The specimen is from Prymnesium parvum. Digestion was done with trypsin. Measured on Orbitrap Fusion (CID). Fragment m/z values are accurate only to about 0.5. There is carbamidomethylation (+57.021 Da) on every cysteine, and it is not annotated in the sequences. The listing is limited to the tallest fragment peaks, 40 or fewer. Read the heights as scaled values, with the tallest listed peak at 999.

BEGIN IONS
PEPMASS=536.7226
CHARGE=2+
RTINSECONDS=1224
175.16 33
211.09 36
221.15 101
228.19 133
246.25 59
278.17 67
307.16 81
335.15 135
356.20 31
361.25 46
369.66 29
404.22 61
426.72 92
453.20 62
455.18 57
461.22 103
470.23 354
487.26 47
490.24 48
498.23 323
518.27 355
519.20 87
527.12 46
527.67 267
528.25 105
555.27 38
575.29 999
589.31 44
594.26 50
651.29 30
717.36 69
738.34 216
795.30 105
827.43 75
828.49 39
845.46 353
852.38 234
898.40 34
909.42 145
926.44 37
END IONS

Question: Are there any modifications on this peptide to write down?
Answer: None.

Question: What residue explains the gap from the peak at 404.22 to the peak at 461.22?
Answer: For a gap of 57.00, the match is glycine (G), with residue mass 57.02.

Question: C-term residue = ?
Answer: R, arginine.

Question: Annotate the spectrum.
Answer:
175.16  y1+
404.22  y4+
461.22  y5+
518.27  y6+
575.29  y7+
738.34  y8+
369.66  y8++
795.30  y9+
852.38  y10+
426.72  y10++
909.42  y11+
455.18  y11++
221.15  b2+
278.17  b3+
335.15  b4+
498.23  b5+
555.27  b6+
898.40  b11+
594.26  b7-H2O+
651.29  b8-H2O+
307.16  a4+
470.23  a5+
527.67  prec-H2O++
519.20  y6+ iso1

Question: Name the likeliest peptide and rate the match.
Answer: YGGGYGGGGGDR
Match probability: 99%

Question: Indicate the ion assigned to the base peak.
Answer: m/z 575.29: y7+, the last 7 residues (GGGGGDR), charge 1+.